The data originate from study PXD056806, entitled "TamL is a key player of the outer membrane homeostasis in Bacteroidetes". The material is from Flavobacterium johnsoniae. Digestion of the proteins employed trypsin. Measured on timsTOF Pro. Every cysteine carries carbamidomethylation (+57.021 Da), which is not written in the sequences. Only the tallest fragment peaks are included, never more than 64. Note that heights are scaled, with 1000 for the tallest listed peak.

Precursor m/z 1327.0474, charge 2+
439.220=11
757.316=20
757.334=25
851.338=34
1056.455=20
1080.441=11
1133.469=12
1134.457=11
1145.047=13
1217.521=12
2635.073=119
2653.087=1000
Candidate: DGLTDAYDNNAMGVCADLCASEYK (prob. 0.60)
Observed mass: 2652.080 Da
Fragment ions:
mz,ion
439.220,y3
757.316,y6
851.338,b8
1056.455,y9
2653.087,prec